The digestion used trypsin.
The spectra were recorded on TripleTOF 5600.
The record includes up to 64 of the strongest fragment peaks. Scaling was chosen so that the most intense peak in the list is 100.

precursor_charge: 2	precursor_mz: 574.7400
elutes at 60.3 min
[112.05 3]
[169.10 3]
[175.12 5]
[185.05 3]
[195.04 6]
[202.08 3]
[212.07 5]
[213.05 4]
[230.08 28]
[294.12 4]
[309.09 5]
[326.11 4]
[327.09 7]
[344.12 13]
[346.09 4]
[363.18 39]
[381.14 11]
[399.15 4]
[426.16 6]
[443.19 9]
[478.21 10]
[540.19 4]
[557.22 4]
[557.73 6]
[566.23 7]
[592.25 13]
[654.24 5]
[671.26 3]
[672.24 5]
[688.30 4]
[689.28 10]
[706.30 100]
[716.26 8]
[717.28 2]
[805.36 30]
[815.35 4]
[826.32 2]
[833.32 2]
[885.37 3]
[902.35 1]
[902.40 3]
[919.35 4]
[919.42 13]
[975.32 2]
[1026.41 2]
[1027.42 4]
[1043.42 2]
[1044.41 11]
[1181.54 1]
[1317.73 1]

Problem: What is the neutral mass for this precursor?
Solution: 1147.465 Da, which is the difference m/z − 1.00728 multiplied by 2.

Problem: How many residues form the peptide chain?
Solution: It has 10 residues.

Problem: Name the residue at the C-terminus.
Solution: Arginine [R].

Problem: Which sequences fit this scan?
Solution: DNNVNNDGMR
Certainty: 99%

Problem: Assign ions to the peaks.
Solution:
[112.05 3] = none
[169.10 3] = none
[175.12 5] = y1
[185.05 3] = none
[195.04 6] = none
[202.08 3] = a2
[212.07 5] = b2-H2O
[213.05 4] = b2-NH3
[230.08 28] = b2
[294.12 4] = none
[309.09 5] = none
[326.11 4] = b3-H2O
[327.09 7] = b3-NH3
[344.12 13] = b3
[346.09 4] = none
[363.18 39] = y3
[381.14 11] = none
[399.15 4] = none
[426.16 6] = b4-NH3
[443.19 9] = b4
[478.21 10] = y4
[540.19 4] = none
[557.22 4] = none
[557.73 6] = none
[566.23 7] = precursor-NH3²⁺
[592.25 13] = y5
[654.24 5] = b6-NH3
[671.26 3] = none
[672.24 5] = none
[688.30 4] = none
[689.28 10] = y6-NH3
[706.30 100] = y6
[716.26 8] = none
[717.28 2] = none
[805.36 30] = y7
[815.35 4] = none
[826.32 2] = none
[833.32 2] = none
[885.37 3] = none
[902.35 1] = none
[902.40 3] = none
[919.35 4] = none
[919.42 13] = y8
[975.32 2] = none
[1026.41 2] = none
[1027.42 4] = none
[1043.42 2] = none
[1044.41 11] = none
[1181.54 1] = none
[1317.73 1] = none

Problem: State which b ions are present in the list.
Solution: b2, b3 and b4.

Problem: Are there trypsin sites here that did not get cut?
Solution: None.

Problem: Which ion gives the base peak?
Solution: That peak, m/z 706.30, is y6: the last 6 residues (NNDGMR), charge 1+.

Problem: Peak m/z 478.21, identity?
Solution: m/z: 478.21 | Ion: y4 | Description: the last 4 residues (DGMR), charge 1+